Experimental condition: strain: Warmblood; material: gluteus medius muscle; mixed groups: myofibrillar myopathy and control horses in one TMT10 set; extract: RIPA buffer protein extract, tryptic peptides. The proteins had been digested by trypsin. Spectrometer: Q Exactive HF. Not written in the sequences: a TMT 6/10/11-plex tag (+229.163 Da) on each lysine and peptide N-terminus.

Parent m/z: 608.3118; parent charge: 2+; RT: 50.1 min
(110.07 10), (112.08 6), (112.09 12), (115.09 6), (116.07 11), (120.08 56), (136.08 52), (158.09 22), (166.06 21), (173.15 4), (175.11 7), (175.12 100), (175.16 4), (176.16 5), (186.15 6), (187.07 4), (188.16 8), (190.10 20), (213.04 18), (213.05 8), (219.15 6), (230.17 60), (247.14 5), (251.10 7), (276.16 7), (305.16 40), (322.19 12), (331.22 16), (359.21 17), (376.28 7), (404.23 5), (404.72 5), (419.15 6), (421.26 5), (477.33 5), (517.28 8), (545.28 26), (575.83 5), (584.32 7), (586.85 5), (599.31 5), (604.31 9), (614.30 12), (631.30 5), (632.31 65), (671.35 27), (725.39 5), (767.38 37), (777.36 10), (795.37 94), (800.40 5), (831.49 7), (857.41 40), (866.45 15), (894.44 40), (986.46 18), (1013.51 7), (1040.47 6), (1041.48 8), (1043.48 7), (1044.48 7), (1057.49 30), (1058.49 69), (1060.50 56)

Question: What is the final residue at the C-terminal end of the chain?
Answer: Arginine [R].

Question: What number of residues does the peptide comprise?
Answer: It contains 8 residues.

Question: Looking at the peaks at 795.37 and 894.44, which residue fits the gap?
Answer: The gap comes to 99.07. The residue that fits is valine (V), residue mass 99.07.

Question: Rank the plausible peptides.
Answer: EGESYVFR (near certain, 99%)

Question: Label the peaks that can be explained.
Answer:
112.09  imm R-NH3
120.08  imm F
136.08  imm Y
158.09  y1-NH3
175.12  y1
187.07  int GE
219.15  int VF-CO
230.17  cleaved tag
247.14  int VF
251.10  int SY
305.16  y2-NH3
322.19  y2
331.22  a1
359.21  b1
404.23  y3-NH3
421.26  y3
517.28  a3
545.28  b3
584.32  y4
599.31  parent-H2O^2
604.31  a4
614.30  b4-H2O
632.31  b4
671.35  y5
767.38  a5
777.36  b5-H2O
795.37  b5
800.40  y6
857.41  y7
866.45  a6
894.44  b6

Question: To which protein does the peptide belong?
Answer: Myomesin-1 (MYOM1, A0A9L0SLX0), residues 1116 to 1123.